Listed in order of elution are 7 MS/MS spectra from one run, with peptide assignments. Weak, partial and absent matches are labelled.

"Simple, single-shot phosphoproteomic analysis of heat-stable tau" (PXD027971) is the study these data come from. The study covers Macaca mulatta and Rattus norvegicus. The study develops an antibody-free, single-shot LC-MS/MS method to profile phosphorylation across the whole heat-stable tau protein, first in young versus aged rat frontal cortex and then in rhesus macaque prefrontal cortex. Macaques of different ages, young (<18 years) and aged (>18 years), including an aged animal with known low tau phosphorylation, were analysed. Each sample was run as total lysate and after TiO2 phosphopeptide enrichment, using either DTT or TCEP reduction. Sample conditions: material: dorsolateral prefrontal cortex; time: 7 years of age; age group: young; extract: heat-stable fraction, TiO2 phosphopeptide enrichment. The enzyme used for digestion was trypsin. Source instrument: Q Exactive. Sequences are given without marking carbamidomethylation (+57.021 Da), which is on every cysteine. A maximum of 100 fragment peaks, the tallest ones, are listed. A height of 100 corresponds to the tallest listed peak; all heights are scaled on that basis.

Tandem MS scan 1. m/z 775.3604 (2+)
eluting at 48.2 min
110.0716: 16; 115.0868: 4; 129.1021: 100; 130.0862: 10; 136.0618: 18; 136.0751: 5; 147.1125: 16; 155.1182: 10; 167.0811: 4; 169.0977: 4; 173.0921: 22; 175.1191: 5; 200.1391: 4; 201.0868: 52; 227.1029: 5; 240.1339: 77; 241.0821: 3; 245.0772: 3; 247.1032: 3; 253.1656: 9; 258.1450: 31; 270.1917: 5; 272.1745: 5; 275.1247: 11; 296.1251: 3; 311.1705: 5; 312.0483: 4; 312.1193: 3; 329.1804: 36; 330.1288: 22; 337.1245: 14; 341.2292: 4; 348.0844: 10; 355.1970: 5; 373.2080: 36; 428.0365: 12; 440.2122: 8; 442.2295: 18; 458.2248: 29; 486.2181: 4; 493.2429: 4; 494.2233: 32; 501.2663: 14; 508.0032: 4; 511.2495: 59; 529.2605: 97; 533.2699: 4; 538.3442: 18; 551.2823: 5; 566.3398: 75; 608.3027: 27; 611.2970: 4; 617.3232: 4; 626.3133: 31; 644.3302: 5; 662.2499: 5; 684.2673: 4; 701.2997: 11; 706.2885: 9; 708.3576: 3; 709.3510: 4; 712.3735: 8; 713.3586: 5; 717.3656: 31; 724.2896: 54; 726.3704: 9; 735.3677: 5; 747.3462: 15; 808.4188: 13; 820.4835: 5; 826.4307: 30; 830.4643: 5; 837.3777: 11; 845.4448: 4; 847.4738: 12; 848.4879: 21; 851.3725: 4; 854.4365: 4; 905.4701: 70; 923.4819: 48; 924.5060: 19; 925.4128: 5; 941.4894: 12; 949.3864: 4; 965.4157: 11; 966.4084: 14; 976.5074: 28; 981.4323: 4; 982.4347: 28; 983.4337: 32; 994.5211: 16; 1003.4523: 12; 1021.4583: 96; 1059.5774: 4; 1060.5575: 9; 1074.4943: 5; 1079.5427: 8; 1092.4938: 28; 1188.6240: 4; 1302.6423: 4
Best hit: AEEKAPSLPSS[+79.9663]PEK - fairly confident, 95%
Mods: phosphorylation on S11; Precursor neutral mass: 1548.706 Da
Ions assigned: y1 = 147.11; y3 = 373.21; y6 = 724.29; y7 = 837.38; y9 = 1021.46; y10 = 1092.49; b2 = 201.09; b3 = 330.13; b4 = 458.22; b5 = 529.26; b6 = 626.31; b8 = 826.43; b9 = 923.48; y1-H2O = 129.10; y1-NH3 = 130.09; y2-H2O = 258.15; y3-H2O = 355.20; y4-H3PO4 = 442.23; y9-H2O = 1003.45; y10-H3PO4 = 994.52; y10-H2O = 1074.49; b3-H2O = 312.12; b4-H2O = 440.21; b5-H2O = 511.25; b6-H2O = 608.30; b8-H2O = 808.42; b9-H2O = 905.47; b11-H3PO4 = 1079.54; a2 = 173.09; a5 = 501.27; prec-H3PO4^2+ = 726.37; int AP = 169.10; int KA = 200.14; int PE = 227.10; int EKA-H2O = 311.17; int EKA = 329.18

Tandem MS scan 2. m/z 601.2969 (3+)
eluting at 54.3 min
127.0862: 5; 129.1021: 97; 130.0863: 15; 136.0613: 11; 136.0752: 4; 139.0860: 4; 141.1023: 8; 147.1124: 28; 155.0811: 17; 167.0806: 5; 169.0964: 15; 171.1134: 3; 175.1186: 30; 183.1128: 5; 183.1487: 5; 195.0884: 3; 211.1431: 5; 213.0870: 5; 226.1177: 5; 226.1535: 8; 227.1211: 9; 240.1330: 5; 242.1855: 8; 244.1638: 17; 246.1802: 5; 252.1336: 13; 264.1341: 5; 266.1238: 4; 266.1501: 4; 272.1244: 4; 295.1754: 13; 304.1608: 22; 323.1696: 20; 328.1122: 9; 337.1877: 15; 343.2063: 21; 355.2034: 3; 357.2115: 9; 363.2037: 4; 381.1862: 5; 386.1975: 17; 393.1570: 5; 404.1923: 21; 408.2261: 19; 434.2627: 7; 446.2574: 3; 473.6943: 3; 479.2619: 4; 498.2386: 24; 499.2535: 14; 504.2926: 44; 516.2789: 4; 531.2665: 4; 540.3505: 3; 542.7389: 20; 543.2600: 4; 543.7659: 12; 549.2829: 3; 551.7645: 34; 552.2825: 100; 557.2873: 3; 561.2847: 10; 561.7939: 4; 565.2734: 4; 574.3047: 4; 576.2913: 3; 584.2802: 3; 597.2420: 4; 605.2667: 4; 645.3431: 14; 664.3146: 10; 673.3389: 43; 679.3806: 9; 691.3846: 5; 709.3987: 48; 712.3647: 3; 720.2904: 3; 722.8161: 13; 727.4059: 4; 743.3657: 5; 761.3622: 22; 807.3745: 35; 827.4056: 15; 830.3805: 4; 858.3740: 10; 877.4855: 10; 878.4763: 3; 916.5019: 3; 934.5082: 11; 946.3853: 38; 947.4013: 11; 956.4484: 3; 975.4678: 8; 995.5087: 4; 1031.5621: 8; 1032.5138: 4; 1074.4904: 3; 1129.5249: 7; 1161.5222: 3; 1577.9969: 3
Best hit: GHAPPAAAPGPAPLSS[+79.9663]PAR - leaning, 75%; or GHAPPAAAPGPAPLS[+79.9663]SPAR - doubtful, 20%
Localization is not certain.
Precursor neutral mass: 1800.869 Da
Ions assigned, assuming the first: y1 = 175.12; y3 = 343.21; y5 = 597.24; y7 = 807.37; y7^2+ = 404.19; y9 = 975.47; y11 = 1129.52; y11^2+ = 565.27; b2 = 195.09; b3 = 266.12; b6 = 531.27; b8 = 673.34; b10 = 827.41; b12 = 995.51; y5-H3PO4 = 499.25; y7-H3PO4 = 709.40; y7-H3PO4^2+ = 355.20; y9-H3PO4 = 877.49; y10-H3PO4 = 934.51; y11-H3PO4 = 1031.56; y11-H3PO4^2+ = 516.28; a8 = 645.34; int APG = 226.12; int PAA = 240.13; int PGP = 252.13; int APP = 266.15; int APGP = 323.17; int APPA = 337.19; int PPAAA = 408.23

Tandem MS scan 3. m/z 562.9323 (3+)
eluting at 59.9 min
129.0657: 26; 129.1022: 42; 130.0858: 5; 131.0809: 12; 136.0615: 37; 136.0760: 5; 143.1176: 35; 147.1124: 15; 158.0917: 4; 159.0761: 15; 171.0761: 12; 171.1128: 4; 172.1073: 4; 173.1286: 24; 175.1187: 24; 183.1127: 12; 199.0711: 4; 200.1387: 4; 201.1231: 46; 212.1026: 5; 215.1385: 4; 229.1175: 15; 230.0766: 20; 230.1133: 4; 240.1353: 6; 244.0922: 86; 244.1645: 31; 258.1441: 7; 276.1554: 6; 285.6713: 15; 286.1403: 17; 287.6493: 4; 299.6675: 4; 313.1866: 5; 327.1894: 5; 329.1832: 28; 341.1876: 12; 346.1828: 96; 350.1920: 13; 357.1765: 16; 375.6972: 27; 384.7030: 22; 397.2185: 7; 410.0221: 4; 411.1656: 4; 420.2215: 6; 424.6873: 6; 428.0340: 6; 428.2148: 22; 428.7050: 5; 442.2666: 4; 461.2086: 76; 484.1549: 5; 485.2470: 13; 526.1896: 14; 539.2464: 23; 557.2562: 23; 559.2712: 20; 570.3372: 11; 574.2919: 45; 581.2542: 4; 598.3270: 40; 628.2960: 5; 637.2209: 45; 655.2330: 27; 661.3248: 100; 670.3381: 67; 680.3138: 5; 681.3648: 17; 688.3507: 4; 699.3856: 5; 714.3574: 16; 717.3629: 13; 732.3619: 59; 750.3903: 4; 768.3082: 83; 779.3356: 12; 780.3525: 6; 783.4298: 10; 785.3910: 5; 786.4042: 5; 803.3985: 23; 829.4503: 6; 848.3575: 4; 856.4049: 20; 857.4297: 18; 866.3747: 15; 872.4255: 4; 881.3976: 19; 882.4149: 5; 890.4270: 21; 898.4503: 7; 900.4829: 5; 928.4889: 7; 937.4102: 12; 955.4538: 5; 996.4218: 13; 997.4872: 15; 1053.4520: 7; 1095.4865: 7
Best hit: SRTAS[+79.9663]LTSAASIDGNR - tentative, 55%; or S[+79.9663]RTASLTSAASIDGNR - doubtful, 35%; or SRT[+79.9663]ASLTSAASIDGNR - doubtful, 10%
Localization is not certain.
Precursor neutral mass: 1685.775 Da
Ions assigned, assuming the first: y1 = 175.12; y3 = 346.18; y4 = 461.21; y5 = 574.29; y5^2+ = 287.65; y6 = 661.32; y7 = 732.36; y8 = 803.40; y9 = 890.43; y1-NH3 = 158.09; y7-H2O = 714.36; y8-H2O = 785.39; y9-H2O = 872.43; b5-H3PO4 = 485.25; b6-H3PO4 = 598.33; b6-H3PO4^2+ = 299.67; b7-H2O = 779.34; b7-H3PO4^2+ = 350.19; b8-H3PO4 = 786.40; b8-H2O = 866.37; b9-H2O = 937.41; b10-H3PO4 = 928.49; b11-H2O = 1095.49; int SAA-H2O = 212.10; int SAA = 230.11; int IDG = 286.14

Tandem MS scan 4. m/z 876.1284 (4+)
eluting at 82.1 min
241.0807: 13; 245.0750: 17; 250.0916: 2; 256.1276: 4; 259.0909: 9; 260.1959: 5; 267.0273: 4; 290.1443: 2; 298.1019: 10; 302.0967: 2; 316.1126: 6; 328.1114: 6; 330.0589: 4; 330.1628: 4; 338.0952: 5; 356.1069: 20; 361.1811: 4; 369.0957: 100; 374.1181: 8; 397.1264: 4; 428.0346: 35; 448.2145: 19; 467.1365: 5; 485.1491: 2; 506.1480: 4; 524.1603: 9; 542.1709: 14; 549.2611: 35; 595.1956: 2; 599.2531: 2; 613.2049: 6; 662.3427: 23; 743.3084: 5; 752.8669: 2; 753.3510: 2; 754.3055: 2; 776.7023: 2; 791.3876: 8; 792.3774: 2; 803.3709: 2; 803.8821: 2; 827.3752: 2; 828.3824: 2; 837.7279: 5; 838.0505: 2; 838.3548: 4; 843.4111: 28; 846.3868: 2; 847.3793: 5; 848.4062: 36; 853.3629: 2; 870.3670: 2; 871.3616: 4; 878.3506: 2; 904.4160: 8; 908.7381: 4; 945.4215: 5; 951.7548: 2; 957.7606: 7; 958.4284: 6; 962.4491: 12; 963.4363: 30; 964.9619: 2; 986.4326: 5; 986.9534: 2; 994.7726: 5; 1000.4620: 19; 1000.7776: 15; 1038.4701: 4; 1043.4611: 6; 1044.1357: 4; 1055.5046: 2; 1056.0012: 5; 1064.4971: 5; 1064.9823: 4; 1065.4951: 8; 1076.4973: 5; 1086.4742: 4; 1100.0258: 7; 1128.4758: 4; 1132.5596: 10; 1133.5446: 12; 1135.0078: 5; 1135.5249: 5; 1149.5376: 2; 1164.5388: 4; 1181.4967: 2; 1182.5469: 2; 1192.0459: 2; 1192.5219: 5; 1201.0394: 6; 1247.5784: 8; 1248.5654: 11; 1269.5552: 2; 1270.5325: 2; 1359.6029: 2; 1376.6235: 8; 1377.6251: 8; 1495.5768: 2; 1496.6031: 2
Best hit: GHCES[+79.9663]PASHQPSALENNTKQDVAWT[+79.9663]HAGRR - tentative, 50%; or GHCESPAS[+79.9663]HQPSALENNTKQDVAWT[+79.9663]HAGRR - doubtful, 5%
Localization is not certain.
Precursor neutral mass: 3500.484 Da
Ions assigned, assuming the first: y7 = 963.44; y9 = 1133.54; y10 = 1248.57; y11 = 1376.62; y12^2+ = 752.87; y13^2+ = 803.37; y24^2+ = 1377.63; y7-H2O = 945.42; y11-NH3 = 1359.60; y18-NH3^2+ = 1065.50

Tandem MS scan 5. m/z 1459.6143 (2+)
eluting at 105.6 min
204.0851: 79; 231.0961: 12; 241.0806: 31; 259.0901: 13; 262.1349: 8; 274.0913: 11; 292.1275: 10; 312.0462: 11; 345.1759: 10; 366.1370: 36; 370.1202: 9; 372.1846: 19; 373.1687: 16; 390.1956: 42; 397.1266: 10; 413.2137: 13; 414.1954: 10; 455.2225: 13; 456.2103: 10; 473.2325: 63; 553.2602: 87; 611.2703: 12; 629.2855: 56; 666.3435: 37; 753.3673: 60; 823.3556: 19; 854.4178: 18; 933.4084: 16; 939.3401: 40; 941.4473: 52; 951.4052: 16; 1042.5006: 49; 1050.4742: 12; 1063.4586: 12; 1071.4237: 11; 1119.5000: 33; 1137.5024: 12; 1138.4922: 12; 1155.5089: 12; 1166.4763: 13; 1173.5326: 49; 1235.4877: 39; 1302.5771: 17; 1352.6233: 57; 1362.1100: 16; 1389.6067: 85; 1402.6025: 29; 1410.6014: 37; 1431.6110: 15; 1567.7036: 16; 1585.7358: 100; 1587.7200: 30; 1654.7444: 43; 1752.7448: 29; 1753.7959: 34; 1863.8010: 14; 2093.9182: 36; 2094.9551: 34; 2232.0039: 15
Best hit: SEKQSS[+79.9663]PDQVS[+79.9663]PVSEMTSTSLYQDK - tentative, 55%; or SEKQS[+79.9663]SPDQVS[+79.9663]PVSEMTSTSLYQDK - doubtful, 30%
Localization is not certain.
Precursor neutral mass: 2917.214 Da
Ions assigned, assuming the first: y2 = 262.13; y3 = 390.20; y4 = 553.26; y5 = 666.34; y6 = 753.37; y7 = 854.42; y8 = 941.45; y9 = 1042.50; y10 = 1173.53; y11 = 1302.58; y12 = 1389.61; y14 = 1585.74; y15 = 1752.74; b3 = 345.18; b4 = 473.23; b8 = 939.34; b10 = 1166.48; y3-H2O = 372.18; y3-NH3 = 373.17; y10-H2O = 1155.51; y14-H2O = 1567.70; y15-H3PO4 = 1654.74; y16-H3PO4 = 1753.80; y19-H3PO4 = 2093.92; b4-H2O = 455.22; b4-NH3 = 456.21; b6-H3PO4 = 629.29; b11-H3PO4 = 1235.49; b13-H3PO4 = 1431.61; prec-H3PO4^2+ = 1410.60; int YQ = 292.13

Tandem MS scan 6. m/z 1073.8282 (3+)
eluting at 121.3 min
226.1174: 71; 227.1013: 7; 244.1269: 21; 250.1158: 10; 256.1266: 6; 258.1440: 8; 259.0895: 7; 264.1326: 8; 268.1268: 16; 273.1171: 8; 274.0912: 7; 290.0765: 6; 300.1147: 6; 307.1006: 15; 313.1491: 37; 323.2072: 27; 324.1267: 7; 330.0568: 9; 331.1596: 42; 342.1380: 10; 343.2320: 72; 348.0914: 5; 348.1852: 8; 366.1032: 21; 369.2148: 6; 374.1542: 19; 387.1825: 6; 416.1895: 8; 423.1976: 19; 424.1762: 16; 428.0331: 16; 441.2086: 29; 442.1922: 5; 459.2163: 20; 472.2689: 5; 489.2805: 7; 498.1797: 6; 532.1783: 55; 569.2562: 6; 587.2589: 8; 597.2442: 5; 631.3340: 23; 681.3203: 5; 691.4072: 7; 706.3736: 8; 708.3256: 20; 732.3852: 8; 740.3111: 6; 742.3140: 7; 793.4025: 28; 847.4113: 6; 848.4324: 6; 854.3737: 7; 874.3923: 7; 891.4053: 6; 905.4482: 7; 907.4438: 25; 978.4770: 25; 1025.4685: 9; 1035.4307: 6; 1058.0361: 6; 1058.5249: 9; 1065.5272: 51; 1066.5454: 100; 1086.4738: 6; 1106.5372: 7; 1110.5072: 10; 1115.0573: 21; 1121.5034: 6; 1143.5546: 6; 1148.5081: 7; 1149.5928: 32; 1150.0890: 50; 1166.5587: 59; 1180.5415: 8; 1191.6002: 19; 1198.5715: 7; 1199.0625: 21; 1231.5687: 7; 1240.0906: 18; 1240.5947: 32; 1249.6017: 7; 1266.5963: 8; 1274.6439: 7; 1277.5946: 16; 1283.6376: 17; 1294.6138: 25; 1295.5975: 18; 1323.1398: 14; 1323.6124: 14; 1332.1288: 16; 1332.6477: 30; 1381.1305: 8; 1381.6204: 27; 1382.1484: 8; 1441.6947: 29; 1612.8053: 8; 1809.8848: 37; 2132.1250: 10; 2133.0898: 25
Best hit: GSVSQPST[+79.9663]PS[+79.9663]PPKPTGIFQTSANSSFEPVK - confident, 99%
Mods: phosphorylation on T8 and phosphorylation on S10; Precursor neutral mass: 3218.463 Da
Ions assigned: y3 = 343.23; y4 = 472.27; y6 = 706.37; y7 = 793.40; y8 = 907.44; y9 = 978.48; y10 = 1065.53; y11 = 1166.56; y12 = 1294.61; y13 = 1441.69; y17 = 1809.88; y17^2+ = 905.45; y20^2+ = 1066.55; y22^2+ = 1198.57; y25^2+ = 1381.13; b3 = 244.13; b4 = 331.16; b5 = 459.22; b21^2+ = 1121.50; y12-NH3 = 1277.59; y20-NH3^2+ = 1058.04; y22-H3PO4^2+ = 1149.59; y23-H3PO4^2+ = 1240.09; y25-H3PO4^2+ = 1332.13; b3-H2O = 226.12; b4-H2O = 313.15; b5-H2O = 441.21; b5-NH3 = 442.19; b22-NH3^2+ = 1148.51; int EP = 227.10; int PTG = 256.13; int SAN = 273.12; int PPK = 323.21; int PST[+79.9663]-H2O = 348.09; int PST[+79.9663] = 366.10; int PS[+79.9663]PPK = 587.26; y22-H3PO4^2+ M+1 = 1150.09; y23-H3PO4^2+ M+1 = 1240.59

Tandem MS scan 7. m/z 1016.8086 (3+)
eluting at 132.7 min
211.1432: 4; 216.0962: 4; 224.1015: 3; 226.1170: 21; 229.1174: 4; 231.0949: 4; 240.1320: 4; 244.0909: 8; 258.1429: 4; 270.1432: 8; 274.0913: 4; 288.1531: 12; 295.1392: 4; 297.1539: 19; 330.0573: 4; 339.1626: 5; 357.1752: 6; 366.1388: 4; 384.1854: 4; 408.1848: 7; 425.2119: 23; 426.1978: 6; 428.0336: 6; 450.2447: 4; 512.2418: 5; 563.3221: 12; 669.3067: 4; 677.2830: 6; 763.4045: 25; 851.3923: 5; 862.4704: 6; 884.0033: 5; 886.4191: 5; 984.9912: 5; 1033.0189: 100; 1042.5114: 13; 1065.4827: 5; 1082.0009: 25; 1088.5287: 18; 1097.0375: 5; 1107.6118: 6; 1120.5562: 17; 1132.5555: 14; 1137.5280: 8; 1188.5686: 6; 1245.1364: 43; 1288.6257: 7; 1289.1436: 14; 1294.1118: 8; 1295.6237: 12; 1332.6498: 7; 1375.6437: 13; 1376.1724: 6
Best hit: SLSSSPQAQPPRPAELS[+79.9663]DEEVAELFQR - fairly confident, 90%
Mods: phosphorylation on S17; Precursor neutral mass: 3047.404 Da
Ions assigned: y3 = 450.24; y4 = 563.32; y6 = 763.40; y7 = 862.47; y9 = 1120.56; y18^2+ = 1082.00; y22^2+ = 1294.11; b3 = 288.15; b9 = 886.42; y18-H3PO4^2+ = 1033.02; y19-H3PO4^2+ = 1097.04; y20-H3PO4^2+ = 1132.56; y23-H3PO4^2+ = 1288.63; b3-H2O = 270.14; b4-H2O = 357.18; int PQ = 226.12; int EV = 229.12; int PQA = 297.15; int SPQA = 384.19; int PQAQ = 425.21